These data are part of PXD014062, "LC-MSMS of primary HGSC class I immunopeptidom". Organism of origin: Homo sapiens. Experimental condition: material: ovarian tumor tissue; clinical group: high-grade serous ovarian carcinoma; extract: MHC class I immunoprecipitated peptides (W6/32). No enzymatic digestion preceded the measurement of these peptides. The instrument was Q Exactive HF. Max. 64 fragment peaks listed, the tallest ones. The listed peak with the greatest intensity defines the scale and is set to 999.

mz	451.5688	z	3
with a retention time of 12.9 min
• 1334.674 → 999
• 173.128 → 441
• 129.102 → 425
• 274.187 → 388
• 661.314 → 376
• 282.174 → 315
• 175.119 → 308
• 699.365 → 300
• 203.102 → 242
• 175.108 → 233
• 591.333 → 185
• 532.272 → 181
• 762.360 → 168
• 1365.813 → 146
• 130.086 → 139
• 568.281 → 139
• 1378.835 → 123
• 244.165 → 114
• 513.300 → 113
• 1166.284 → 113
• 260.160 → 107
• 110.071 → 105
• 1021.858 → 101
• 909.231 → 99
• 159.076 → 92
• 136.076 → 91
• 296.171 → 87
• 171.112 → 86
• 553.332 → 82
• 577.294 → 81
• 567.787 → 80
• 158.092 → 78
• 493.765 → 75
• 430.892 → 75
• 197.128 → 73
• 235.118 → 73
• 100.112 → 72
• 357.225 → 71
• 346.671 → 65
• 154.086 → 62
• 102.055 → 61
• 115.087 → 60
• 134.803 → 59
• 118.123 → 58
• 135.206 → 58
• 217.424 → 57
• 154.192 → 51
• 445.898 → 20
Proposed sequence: TVRPHTEEEVR - 99%
Precursor error: +0.1 ppm | Bond coverage: 6 of 10 | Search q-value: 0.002 | Species: Homo sapiens | Neutral mass: 1351.685 Da | Order taken from the database: T1-R3, P4-H5
Identified fragments: 102.055 imm(E); 110.071 imm(H); 158.092 y1-NH3; 173.128 a2; 175.119 y1; 274.187 y2; 296.171 b5 2+; 357.225 b3; 532.272 y4; 567.787 y9-H2O 2+; 568.281 y9-NH3 2+; 591.333 b5; 661.314 y5; 762.360 y6